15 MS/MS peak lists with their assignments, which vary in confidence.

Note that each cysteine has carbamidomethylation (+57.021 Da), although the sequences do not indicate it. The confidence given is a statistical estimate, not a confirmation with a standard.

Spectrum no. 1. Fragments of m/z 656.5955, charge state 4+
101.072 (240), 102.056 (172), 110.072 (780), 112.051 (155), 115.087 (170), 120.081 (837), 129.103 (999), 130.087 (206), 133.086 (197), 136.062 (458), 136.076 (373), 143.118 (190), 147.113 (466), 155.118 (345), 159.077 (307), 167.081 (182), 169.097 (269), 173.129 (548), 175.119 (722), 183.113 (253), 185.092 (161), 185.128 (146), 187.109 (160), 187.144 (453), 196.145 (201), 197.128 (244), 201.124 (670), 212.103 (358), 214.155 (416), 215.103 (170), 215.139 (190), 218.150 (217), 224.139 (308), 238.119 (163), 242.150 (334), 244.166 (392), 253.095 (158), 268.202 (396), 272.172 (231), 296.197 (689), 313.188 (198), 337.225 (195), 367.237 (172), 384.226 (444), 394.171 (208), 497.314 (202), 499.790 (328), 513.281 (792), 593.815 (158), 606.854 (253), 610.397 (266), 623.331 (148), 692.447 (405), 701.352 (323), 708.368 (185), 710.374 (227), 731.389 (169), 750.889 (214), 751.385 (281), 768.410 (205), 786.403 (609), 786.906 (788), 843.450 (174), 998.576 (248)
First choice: QIIPPHIQHPASPSPNAELLAS(ph)PK as its M+1 isotope, strong
Ions assigned: a1 at 101.072, imm(E) at 102.056, imm(H) at 110.072, y1-H2O at 129.103, y1-NH3 at 130.087, y1 at 147.113, a2 at 214.155, b2-H2O at 224.139, b2 at 242.150, y2 at 244.166, y3-H3PO4 at 313.188, b3-H2O at 337.225, y4-H3PO4 at 384.226, y5-H3PO4 at 497.314, y6-H3PO4 at 610.397, y6 at 708.368, int. PPHIQH at 710.374

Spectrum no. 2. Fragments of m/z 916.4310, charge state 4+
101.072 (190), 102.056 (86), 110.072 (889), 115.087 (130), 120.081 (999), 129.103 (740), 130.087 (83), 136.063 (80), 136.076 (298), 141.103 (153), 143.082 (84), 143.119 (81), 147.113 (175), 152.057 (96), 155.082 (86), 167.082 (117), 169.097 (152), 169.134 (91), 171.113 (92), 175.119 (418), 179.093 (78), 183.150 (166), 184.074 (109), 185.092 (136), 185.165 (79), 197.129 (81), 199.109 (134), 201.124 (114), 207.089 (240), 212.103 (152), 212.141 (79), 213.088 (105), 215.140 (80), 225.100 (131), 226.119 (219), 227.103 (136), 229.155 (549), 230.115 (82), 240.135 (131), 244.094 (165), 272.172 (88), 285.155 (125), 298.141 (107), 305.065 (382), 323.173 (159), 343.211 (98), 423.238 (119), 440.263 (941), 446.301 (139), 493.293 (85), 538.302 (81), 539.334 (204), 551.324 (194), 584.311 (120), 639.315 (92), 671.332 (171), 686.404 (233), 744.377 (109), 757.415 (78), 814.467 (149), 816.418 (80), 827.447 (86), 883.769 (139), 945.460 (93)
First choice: HS(ph)PPAGSKPEAANFPQTHYTMSSNTQQFVPPAR as its M+2 isotope, very weak; HSPPAGS(ph)KPEAANFPQTHYTMSSNTQQFVPPAR as its M+2 isotope, very weak; HSPPAGSKPEAANFPQTHY(ph)TMSSNTQQFVPPAR as its M+2 isotope, very weak; HSPPAGSKPEAANFPQTHYTMSSNT(ph)QQFVPPAR as its M+2 isotope, very weak
The fragments leave the site open.
Ions assigned, assuming the first: imm(Q) at 101.072, imm(E) at 102.056, imm(H) at 110.072, int. AA-CO at 115.087, imm(F) at 120.081, imm(Y) at 136.076, int. PA-CO at 141.103, int. AA at 143.082, int. PA at 169.097, int. VP-CO at 169.134, y1 at 175.119, int. VP at 197.129, int. PE-CO at 199.109, b2-H3PO4 at 207.089, int. QT-H2O at 212.103, int. PQ at 226.119, int. PE at 227.103, int. QT at 230.115, int. PEA at 298.141, b2 at 305.065, int. PPAG at 323.173, y3 at 343.211, y4-NH3 at 423.238, y4 at 440.263, int. PPAGSK at 538.302, y5 at 539.334, y6 at 686.404, b8-H3PO4 at 744.377, y7 at 814.467

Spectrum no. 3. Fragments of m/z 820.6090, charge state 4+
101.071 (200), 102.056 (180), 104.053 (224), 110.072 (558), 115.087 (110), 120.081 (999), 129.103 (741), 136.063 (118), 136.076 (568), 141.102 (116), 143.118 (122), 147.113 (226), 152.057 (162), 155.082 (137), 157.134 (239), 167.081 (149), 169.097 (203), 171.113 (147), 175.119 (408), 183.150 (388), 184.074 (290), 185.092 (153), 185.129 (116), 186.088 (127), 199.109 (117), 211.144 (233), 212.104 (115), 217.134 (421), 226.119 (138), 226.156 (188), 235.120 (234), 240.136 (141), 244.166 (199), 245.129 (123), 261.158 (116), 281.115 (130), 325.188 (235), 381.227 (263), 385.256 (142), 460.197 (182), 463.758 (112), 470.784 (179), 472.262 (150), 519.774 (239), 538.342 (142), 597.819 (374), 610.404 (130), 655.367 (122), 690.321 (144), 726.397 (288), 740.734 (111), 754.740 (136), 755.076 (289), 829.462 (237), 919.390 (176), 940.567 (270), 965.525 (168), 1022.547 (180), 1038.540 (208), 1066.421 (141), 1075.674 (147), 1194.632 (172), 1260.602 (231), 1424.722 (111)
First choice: RTYAS(ph)ENDM(ox)PSEGSYPIN(deam)FGPAAPFTPHK as its M+1 isotope, moderate; RTYAS(ph)ENDM(ox)PSEGSYPINFGPAAPFTPHK as its M+2 isotope, very weak; RT(ph)YASENDM(ox)PSEGSYPINFGPAAPFTPHK as its M+2 isotope, very weak
Ions assigned, assuming the first: imm(E) at 102.056, imm(M) at 104.053, imm(H) at 110.072, imm(F) at 120.081, y1-H2O at 129.103, imm(Y) at 136.076, y1 at 147.113, int. GPA at 226.119, int. PAA at 240.136, y3 at 381.227, b8-H3PO4++ at 460.197, b6-H3PO4 at 690.321, y6 at 726.397, b8-H3PO4 at 919.390, y9 at 965.525, y10 at 1022.547

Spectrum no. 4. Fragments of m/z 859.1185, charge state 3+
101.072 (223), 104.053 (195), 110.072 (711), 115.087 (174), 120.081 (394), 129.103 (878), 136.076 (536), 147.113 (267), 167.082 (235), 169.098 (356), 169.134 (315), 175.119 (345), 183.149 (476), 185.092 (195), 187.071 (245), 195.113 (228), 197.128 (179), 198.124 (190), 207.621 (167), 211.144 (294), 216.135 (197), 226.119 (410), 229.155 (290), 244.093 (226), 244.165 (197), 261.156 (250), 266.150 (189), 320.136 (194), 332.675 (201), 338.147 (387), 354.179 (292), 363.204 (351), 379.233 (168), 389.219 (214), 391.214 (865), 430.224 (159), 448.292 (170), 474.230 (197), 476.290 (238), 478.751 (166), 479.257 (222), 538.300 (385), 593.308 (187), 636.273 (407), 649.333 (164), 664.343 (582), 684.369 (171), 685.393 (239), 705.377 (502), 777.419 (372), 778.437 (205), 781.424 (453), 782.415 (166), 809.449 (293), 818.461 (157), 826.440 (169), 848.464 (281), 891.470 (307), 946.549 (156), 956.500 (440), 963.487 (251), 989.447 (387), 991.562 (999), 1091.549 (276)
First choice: KSNS(ph)VQSLPSPPPAIPLPPLPSDR as its M+1 isotope, very weak; KSNSVQS(ph)LPSPPPAIPLPPLPSDR as its M+1 isotope, very weak; KSNSVQSLPS(ph)PPPAIPLPPLPSDR as its M+1 isotope, very weak; KS(ph)NSVQSLPSPPPAIPLPPLPSDR as its M+1 isotope, very weak
The fragments leave the site open.
Ions assigned, assuming the first: imm(Q) at 101.072, y1 at 175.119, b2-H2O at 198.124, b2 at 216.135, int. PPA at 266.150, int. PPPA at 363.204, int. PPAI at 379.233, y7++ at 391.214, y4 at 474.230, int. PPPAI at 476.290, y6 at 684.369, y13++ at 685.393, y7 at 781.424, b8-H3PO4 at 826.440, b17-H3PO4++ at 848.464, y9 at 991.562

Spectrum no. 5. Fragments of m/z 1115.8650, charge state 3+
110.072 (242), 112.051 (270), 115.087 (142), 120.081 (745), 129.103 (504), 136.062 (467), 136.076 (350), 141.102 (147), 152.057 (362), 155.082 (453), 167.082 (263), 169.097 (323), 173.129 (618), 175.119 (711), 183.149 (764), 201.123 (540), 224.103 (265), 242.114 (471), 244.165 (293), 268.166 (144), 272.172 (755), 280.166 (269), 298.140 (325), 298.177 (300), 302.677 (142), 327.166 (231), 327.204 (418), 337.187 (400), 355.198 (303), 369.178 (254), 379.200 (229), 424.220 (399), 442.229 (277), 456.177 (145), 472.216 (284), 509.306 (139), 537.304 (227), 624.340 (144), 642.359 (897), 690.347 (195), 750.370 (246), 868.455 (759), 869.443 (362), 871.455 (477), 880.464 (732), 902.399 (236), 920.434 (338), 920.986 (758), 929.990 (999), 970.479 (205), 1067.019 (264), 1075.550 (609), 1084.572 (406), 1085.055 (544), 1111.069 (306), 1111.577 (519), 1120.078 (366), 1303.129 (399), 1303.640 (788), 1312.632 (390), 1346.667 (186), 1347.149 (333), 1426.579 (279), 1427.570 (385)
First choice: SISGPISPGDDAPPDVPNTRPPAAS(ph)PEPSSVPR as its M+1 isotope, strong
Ions assigned: a2 at 173.129, y1 at 175.119, b2 at 201.123, int. SGP-H2O at 224.103, int. SGP at 242.114, int. GPI at 268.166, y2 at 272.172, int. PIS-H2O at 280.166, int. PIS at 298.177, b4-H2O at 327.166, int. PPAA at 337.187, int. ISGP at 355.198, b5-H2O at 424.220, b5 at 442.229, b6-H2O at 537.304, b7-H2O at 624.340, y6 at 642.359, y8 at 868.455, y17-H3PO4++ at 871.455, y17++ at 920.434, y18-H3PO4++ at 920.986, y20-H2O++ at 1067.019, b27-H3PO4++ at 1303.129, b27-H3PO4++ isotope at 1303.640, y27-H3PO4++ at 1346.667

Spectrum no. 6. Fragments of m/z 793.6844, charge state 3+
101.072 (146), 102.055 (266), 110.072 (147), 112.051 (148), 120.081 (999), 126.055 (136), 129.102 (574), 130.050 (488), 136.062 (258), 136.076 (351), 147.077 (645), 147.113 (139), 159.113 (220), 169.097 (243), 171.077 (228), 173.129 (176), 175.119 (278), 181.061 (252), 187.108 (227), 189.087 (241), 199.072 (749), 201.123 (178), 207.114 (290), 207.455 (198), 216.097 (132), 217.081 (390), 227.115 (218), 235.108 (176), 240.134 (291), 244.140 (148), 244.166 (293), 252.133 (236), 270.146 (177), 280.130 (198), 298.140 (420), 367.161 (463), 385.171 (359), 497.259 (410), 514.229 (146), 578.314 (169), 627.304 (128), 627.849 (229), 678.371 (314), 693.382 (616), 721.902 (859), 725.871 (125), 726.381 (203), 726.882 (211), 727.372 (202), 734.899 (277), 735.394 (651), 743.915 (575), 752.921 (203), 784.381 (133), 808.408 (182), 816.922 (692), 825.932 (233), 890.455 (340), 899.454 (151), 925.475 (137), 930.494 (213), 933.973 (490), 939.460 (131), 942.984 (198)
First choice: ESVSFYNTVS(ph)RPAS(ph)PVGGHRA as its M+1 isotope, weak; ESVS(ph)FYNTVSRPAS(ph)PVGGHRA as its M+1 isotope, very weak; ES(ph)VSFYNTVSRPAS(ph)PVGGHRA as its M+1 isotope, very weak; ESVSFYNT(ph)VSRPAS(ph)PVGGHRA as its M+1 isotope, very weak
The fragments leave the site open.
Ions assigned, assuming the first: a1 at 102.055, imm(H) at 110.072, imm(F) at 120.081, imm(Y) at 136.076, a2 at 189.087, b2-H2O at 199.072, b2 at 217.081, b3-H2O at 298.140, b4-H2O at 385.171, y5 at 497.259, y12-H3PO4++ at 627.304, y7 at 693.382, y15-H3PO4++ at 784.381, y10-H3PO4 at 930.494, y17-H3PO4++ at 939.460

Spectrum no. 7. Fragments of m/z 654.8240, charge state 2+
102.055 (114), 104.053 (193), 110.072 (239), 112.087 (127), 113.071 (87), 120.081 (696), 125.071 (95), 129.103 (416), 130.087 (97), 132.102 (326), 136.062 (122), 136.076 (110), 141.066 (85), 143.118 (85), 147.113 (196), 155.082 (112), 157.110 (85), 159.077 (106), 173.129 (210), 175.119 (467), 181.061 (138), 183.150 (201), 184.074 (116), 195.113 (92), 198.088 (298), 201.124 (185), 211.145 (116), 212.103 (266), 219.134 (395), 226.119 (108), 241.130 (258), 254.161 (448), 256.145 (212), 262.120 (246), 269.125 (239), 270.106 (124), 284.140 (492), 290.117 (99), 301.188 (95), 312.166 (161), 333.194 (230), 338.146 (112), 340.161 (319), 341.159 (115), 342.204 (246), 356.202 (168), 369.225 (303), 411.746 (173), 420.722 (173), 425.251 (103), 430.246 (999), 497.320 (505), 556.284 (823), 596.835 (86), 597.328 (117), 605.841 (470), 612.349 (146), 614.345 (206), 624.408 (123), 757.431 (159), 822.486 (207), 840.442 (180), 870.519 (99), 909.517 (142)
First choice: AGS(ph)AAIDLVPWK as its M+1 isotope, very strong
Ions assigned: y1-H2O at 129.103, y1-NH3 at 130.087, y1 at 147.113, b3-H3PO4 at 198.088, b4-H3PO4 at 269.125, y2 at 333.194, b5-H3PO4 at 340.161, y3 at 430.246, y6 at 757.431, y7 at 870.519

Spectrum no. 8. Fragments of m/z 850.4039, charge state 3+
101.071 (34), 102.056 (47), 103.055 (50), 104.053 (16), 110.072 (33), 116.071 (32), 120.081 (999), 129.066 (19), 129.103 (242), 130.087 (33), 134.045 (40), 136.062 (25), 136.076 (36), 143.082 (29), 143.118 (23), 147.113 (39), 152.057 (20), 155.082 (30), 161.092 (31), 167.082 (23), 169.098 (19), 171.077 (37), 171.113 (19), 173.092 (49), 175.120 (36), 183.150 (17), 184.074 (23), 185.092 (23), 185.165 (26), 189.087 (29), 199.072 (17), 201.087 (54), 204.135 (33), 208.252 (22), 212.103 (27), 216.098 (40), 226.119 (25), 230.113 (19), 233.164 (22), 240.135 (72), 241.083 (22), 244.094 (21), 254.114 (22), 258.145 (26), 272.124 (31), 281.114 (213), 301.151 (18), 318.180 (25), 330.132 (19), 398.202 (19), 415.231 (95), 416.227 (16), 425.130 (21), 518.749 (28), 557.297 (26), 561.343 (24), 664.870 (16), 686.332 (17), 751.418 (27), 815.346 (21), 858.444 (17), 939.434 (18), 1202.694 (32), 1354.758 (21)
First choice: STTNESGTTAQTS(ph)PSTSLRPGFLK as its M+1 isotope, very weak; STTNES(ph)GTTAQTSPSTSLRPGFLK as its M+1 isotope, very weak; STT(ph)NESGTTAQTSPSTSLRPGFLK as its M+1 isotope, very weak; STTNESGTTAQT(ph)SPSTSLRPGFLK as its M+1 isotope, very weak
The fragments leave the site open.
Ions assigned, assuming the first: imm(Q) at 101.071, imm(E) at 102.056, imm(F) at 120.081, y1-H2O at 129.103, y1-NH3 at 130.087, y1 at 147.113, int. PG at 155.082, a2 at 161.092, int. PS-H2O at 167.082, b2-H2O at 171.077, int. TA at 173.092, int. PS at 185.092, b2 at 189.087, y3++ at 204.135, int. QT-H2O at 212.103, int. TN at 216.098, int. QT at 230.113, int. NE at 244.094, b3-H2O at 272.124, int. TAQ at 301.151, int. GFL at 318.180, y5 at 561.343, y11 at 1202.694

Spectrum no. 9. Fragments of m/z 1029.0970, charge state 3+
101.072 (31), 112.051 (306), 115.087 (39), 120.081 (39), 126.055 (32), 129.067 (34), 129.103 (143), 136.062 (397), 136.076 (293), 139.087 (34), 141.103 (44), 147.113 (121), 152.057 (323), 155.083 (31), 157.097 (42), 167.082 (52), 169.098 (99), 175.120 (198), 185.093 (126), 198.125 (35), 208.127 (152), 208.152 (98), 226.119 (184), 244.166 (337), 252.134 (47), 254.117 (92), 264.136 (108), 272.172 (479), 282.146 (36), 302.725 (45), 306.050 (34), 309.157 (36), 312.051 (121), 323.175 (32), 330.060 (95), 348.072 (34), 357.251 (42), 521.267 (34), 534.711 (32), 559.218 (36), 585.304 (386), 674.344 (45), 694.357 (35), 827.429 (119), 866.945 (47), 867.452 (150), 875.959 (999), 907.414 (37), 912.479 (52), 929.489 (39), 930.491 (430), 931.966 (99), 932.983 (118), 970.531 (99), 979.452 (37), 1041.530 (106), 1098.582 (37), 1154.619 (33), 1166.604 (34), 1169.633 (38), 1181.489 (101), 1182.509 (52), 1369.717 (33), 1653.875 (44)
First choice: S(ph)S(ph)STES(ph)STTINPPSTGAAAQGSLKPSEPR, very weak; S(ph)S(ph)STESS(ph)TTINPPSTGAAAQGSLKPSEPR, very weak; S(ph)SS(ph)TES(ph)STTINPPSTGAAAQGSLKPSEPR, very weak; S(ph)SS(ph)TESS(ph)TTINPPSTGAAAQGSLKPSEPR, very weak
The fragments leave the site open.
Ions assigned, assuming the first: imm(Q) at 101.072, y1 at 175.120, int. PPS-H2O at 264.136, y2 at 272.172, int. PPS at 282.146, int. NPP at 309.157, y5 at 585.304, y17++ at 827.429, y18-H2O++ at 866.945, y18-NH3++ at 867.452, y18++ at 875.959, y19++ at 932.983, y9 at 970.531, y10 at 1098.582, y11 at 1169.633, y17 at 1653.875

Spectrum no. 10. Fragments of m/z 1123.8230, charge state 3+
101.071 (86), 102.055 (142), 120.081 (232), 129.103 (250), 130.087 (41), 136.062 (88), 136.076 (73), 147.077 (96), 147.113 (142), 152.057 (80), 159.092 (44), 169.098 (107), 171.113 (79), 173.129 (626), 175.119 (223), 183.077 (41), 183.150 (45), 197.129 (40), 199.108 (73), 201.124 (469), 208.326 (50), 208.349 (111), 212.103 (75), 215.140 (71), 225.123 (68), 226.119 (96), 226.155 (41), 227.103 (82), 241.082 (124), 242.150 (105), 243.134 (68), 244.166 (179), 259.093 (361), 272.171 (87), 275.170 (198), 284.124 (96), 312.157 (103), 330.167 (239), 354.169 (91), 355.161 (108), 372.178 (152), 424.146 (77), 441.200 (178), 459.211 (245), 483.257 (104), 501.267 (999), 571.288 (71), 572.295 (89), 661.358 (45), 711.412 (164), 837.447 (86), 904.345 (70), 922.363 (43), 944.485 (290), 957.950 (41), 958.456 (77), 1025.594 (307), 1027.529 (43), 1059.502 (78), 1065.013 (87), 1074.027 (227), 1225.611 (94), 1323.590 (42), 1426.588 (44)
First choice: SLEELQASAASAATAKADDDEEDDGS(ph)PIPEGAK as its M+1 isotope, strong
Ions assigned: imm(Q) at 101.071, imm(E) at 102.055, y1-H2O at 129.103, y1-NH3 at 130.087, y1 at 147.113, a2 at 173.129, int. PE-CO at 199.108, b2 at 201.124, int. LE-CO at 215.140, int. LE-H2O at 225.123, int. PE at 227.103, int. EE-H2O at 241.082, int. LQ at 242.150, int. LE at 243.134, int. EE at 259.093, y3 at 275.170, int. PEG at 284.124, b3-H2O at 312.157, b3 at 330.167, int. LEE-H2O at 354.169, int. PEGA at 355.161, int. LEE at 372.178, b4-H2O at 441.200, b4 at 459.211, y5-H2O at 483.257, y5 at 501.267, b5 at 572.295, y7 at 711.412, y9-H3PO4 at 837.447

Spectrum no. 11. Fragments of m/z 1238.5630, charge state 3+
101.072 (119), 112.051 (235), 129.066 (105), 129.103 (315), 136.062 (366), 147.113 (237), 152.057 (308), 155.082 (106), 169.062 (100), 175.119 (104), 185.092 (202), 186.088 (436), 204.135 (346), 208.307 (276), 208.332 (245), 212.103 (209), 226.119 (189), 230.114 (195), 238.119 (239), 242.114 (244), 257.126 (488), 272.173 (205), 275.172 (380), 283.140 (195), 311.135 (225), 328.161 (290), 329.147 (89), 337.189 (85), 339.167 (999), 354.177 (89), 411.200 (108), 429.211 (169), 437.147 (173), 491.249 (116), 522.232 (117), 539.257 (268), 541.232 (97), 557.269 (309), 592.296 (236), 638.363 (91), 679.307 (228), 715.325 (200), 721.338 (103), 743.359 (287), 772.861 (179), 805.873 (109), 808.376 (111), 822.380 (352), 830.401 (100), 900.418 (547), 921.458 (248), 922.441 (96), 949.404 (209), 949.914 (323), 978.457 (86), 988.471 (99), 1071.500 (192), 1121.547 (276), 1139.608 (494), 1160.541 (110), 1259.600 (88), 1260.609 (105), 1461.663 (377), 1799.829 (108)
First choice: GQAATQPSTKDDVSSATAVPSAT(ph)PNEAEVTETSEAGK as its M+1 isotope, strong; GQAATQPSTKDDVSSATAVPS(ph)ATPNEAEVTETSEAGK as its M+1 isotope, very weak
The fragments leave the site open.
Ions assigned, assuming the first: imm(Q) at 101.072, int. AG at 129.066, y1-H2O at 129.103, y1 at 147.113, b2-NH3 at 169.062, int. PS at 185.092, b2 at 186.088, y2 at 204.135, int. PN at 212.103, int. QP at 226.119, int. TQ at 230.114, b3 at 257.126, y3 at 275.172, b4-NH3 at 311.135, b4 at 328.161, b5-H2O at 411.200, b5 at 429.211, int. PSAT(ph) at 437.147, y5 at 491.249, b6-H2O at 539.257, b6 at 557.269, y6 at 592.296, y7 at 721.338, b16++ at 772.861, y16-H3PO4++ at 808.376, y8 at 822.380, y18-H3PO4++ at 900.418, y9 at 921.458, y18++ at 949.404, y18++ isotope at 949.914, y22-H3PO4++ at 1071.500, y11 at 1121.547, y14 at 1461.663, y18-H3PO4 at 1799.829

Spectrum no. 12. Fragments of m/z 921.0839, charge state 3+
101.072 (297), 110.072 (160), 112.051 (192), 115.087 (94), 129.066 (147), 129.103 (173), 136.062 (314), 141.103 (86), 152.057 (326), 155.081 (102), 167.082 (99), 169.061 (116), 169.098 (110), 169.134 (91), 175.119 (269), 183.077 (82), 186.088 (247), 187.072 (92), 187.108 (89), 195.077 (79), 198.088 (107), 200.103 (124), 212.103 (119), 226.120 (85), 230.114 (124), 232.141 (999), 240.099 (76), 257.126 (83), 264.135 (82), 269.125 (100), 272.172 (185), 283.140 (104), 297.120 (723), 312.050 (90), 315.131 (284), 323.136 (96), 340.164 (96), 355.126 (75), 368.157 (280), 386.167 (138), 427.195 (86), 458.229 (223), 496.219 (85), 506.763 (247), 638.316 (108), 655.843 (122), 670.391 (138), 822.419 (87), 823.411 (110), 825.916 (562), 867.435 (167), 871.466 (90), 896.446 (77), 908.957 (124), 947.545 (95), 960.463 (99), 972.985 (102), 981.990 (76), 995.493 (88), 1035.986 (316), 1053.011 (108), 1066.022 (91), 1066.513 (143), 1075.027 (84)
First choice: EGQAQGEGATT(ph)PNEGGLAPPRESVDGR as its M+1 isotope, strong
Ions assigned: imm(Q) at 101.072, int. GA at 129.066, int. AP-CO at 141.103, b2-H2O at 169.061, int. AP at 169.098, y1 at 175.119, int. GQ at 186.088, b2 at 187.072, int. SV at 187.108, int. QA at 200.103, int. PN at 212.103, int. GAT at 230.114, y2 at 232.141, int. GQA at 257.126, b3-H2O at 297.120, b3 at 315.131, b4-H2O at 368.157, b4 at 386.167, b5-H2O at 496.219, y9++ at 506.763, y13++ at 655.843, y16++ at 825.916, y17-H3PO4++ at 867.435, y20-H3PO4++ at 981.990, y9-NH3 at 995.493, y22-H3PO4++ at 1075.027

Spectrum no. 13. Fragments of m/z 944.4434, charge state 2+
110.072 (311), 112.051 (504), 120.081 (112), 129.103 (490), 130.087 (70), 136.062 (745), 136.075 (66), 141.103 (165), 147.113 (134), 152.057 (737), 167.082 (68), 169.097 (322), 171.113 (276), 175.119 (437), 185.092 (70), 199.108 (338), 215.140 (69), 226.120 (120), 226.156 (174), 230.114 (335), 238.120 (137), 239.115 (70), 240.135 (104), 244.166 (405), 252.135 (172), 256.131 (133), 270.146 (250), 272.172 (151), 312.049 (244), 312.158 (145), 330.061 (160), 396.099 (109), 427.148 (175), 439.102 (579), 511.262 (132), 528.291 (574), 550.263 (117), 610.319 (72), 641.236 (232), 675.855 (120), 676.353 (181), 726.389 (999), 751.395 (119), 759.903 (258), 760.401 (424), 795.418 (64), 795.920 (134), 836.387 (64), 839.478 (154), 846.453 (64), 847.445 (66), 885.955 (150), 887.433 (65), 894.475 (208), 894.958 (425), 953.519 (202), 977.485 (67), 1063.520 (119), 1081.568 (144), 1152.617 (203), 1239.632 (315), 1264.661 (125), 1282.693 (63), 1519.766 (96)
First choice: IES(ph)THSAQNLPTPGAQR as its M+1 isotope, moderate; IEST(ph)HSAQNLPTPGAQR as its M+1 isotope, very weak
The fragments leave the site open.
Ions assigned, assuming the first: imm(H) at 110.072, y1 at 175.119, a2 at 215.140, int. PGA at 226.120, int. TPG-H2O at 238.120, int. TPG at 256.131, b3-H3PO4 at 312.158, y5-NH3 at 511.262, y5 at 528.291, b5-H3PO4 at 550.263, y7 at 726.389, b8-H3PO4 at 836.387, y8 at 839.478, prec-H3PO4++ at 894.958, y9 at 953.519, b10-H3PO4 at 1063.520, y10 at 1081.568, y11 at 1152.617, y12 at 1239.632

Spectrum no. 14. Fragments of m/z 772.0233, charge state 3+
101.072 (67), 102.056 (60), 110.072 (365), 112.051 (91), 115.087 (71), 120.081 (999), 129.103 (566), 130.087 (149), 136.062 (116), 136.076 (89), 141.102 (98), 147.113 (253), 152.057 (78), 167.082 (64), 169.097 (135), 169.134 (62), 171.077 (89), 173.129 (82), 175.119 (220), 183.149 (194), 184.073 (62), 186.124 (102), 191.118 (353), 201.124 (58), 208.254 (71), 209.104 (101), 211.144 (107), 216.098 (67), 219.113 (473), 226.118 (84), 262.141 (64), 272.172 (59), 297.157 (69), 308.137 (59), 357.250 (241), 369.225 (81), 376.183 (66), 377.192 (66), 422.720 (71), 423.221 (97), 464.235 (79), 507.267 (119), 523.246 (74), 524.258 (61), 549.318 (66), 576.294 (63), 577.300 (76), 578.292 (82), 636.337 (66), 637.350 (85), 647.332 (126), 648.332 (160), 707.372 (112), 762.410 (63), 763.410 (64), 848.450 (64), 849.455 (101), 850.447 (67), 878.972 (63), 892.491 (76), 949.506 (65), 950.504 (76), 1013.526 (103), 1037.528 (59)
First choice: GKENSSGSKS(ph)EDEAELDIPLK as its M+1 isotope, very weak; GKENSSGS(ph)KSEDEAELDIPLK as its M+1 isotope, very weak; GKENS(ph)SGSKSEDEAELDIPLK as its M+1 isotope, very weak; GKENSS(ph)GSKSEDEAELDIPLK as its M+1 isotope, very weak
The fragments leave the site open.
Ions assigned, assuming the first: imm(E) at 102.056, y1-H2O at 129.103, y1-NH3 at 130.087, y1 at 147.113, b2-NH3 at 169.097, b2 at 186.124, b3-H2O at 297.157, y3 at 357.250

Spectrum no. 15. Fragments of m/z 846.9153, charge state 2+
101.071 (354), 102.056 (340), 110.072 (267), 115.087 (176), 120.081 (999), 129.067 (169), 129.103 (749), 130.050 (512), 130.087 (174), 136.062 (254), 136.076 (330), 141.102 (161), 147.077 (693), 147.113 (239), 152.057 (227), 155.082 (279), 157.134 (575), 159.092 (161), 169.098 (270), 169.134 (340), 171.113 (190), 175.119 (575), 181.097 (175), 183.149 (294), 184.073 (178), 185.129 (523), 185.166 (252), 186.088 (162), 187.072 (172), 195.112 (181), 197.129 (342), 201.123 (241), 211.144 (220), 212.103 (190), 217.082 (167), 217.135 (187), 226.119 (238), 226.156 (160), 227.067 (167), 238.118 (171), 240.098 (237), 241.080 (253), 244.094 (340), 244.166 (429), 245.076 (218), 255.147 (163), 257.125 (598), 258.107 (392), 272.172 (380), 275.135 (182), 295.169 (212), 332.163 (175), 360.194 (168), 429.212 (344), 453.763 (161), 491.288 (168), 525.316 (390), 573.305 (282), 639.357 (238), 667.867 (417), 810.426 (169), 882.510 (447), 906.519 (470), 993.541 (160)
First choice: LSNAGT(ph)WPLVSNQPK as its M+1 isotope, weak; LS(ph)NAGTWPLVSNQPK as its M+1 isotope, very weak
The fragments leave the site open.
Ions assigned, assuming the first: imm(Q) at 101.071, y1-H2O at 129.103, y1-NH3 at 130.087, y1 at 147.113, imm(W) at 159.092, b2 at 201.123, y2-H2O at 226.156, y2 at 244.166, y5 at 573.305, y8 at 882.510

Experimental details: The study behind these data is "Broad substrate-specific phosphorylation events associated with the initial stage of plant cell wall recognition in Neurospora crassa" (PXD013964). The sample originates from Neurospora crassa. Peptides were generated by digestion with trypsin. MS/MS acquired on Q Exactive.